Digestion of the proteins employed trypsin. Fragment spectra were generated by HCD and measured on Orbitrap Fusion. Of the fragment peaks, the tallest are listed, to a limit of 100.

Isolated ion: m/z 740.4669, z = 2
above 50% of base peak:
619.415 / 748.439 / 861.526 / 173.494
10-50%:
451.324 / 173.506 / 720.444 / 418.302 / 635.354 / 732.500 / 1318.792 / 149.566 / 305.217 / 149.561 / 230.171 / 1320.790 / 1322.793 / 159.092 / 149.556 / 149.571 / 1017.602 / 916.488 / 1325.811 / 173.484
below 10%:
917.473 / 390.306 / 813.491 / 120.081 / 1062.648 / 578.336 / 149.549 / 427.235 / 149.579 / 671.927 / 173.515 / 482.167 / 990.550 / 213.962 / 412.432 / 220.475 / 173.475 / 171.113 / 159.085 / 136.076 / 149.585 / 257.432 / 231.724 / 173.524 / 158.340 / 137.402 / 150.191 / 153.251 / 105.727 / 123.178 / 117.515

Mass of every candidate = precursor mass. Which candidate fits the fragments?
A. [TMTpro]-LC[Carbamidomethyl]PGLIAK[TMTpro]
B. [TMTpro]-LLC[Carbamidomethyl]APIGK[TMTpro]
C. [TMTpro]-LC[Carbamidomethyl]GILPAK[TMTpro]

C
The number of matched b and y ions is 4 for A, 3 for B and 9 for C.

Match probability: 0.99
Fragment matches: internal-GI = 171.11 | cleaved tag = 305.22 | a1 = 390.31 | b1 = 418.30 | y1 = 451.32 | b2 = 578.34 | y3 = 619.42 | b3 = 635.35 | a4 = 720.44 | y4 = 732.50 | b4 = 748.44 | b5 = 861.53 | y7 = 1062.65